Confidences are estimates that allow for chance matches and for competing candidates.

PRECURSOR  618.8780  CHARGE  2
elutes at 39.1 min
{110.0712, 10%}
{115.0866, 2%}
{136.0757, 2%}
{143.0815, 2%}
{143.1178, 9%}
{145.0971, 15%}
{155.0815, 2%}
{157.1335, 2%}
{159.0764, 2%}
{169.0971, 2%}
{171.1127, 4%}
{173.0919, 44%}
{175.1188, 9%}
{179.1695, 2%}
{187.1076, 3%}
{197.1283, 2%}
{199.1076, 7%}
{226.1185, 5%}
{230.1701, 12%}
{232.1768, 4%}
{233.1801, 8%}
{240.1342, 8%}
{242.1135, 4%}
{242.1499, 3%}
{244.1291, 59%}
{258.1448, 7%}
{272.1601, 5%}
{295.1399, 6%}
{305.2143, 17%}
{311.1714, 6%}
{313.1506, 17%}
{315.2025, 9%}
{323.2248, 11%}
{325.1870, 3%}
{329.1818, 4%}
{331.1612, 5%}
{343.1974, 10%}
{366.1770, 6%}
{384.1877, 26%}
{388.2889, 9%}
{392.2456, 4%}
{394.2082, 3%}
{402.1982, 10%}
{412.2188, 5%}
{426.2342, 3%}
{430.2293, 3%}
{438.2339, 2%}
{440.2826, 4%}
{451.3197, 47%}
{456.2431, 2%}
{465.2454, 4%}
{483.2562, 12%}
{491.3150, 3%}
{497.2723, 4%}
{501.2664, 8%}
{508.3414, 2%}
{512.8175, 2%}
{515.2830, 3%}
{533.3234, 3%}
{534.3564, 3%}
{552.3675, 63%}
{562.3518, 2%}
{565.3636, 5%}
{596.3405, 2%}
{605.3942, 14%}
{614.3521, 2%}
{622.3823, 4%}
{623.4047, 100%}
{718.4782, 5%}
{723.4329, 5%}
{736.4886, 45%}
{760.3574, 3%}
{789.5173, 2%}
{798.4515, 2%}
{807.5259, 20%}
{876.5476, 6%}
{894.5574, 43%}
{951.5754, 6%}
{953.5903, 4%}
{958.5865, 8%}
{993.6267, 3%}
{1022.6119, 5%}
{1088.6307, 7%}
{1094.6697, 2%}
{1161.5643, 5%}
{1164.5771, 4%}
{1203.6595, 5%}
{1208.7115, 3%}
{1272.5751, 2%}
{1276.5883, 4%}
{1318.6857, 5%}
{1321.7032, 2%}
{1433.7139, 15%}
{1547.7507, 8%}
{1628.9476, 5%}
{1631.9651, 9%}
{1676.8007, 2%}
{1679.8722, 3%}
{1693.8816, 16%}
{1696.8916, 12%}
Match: TAAVSAIATK[TMTpro]
P(correct): 0.99
Modified residues: a TMTpro tag on K10; Chemical formula: C48[13C]7H98N12[15N]2O17; Calculated monoisotopic mass: 1235.7410 Da; Explained intensity: 63%; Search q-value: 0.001; Protein match: Ketimine reductase mu-crystallin (Crym, Q9QYU4); Location: 119-128
Annotation: 623.4047 -> y3 | 552.3675 -> y2 | 244.1291 -> b3 | 451.3197 -> y1 | 736.4886 -> y4 | 173.0919 -> b2 | 894.5574 -> y6 | 807.5259 -> y5 | 305.2143 -> tag ion | 145.0971 -> a2 | 605.3942 -> y3-H2O | 483.2562 -> b6-H2O | 343.1974 -> b4 | 315.2025 -> a4 | 143.1178 -> internal-AV-CO | 501.2664 -> b6 | 240.1342 -> internal-AVS-H2O | 258.1448 -> internal-AVS | 876.5476 -> y6-H2O | 412.2188 -> b5-H2O | 226.1185 -> b3-H2O | 718.4782 -> y4-H2O | 272.1601 -> internal-SAI | 329.1818 -> internal-AAVS | 171.1127 -> internal-AV | 187.1076 -> internal-VS | 430.2293 -> b5 | 993.6267 -> y7 | 325.1870 -> b4-H2O | 534.3564 -> y2-H2O | 242.1499 -> internal-AAV | 159.0764 -> internal-SA | 115.0866 -> internal-AA-CO | 789.5173 -> y5-H2O | 169.0971 -> internal-VS-H2O | 596.3405 -> b7-H2O | 155.0815 -> b2-H2O | 614.3521 -> b7 | 143.0815 -> internal-AA

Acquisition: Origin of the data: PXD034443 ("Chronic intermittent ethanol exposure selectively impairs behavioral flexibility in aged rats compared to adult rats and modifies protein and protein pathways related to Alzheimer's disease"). The sample is from Rattus norvegicus. Conditions of this sample: material: hippocampus; time: aged (70 weeks old at start); tmt mix: ethanol gavage and water gavage rats; fraction: 22. Enzyme used for proteolysis: trypsin. The experiment used Q Exactive HF as its mass spectrometer.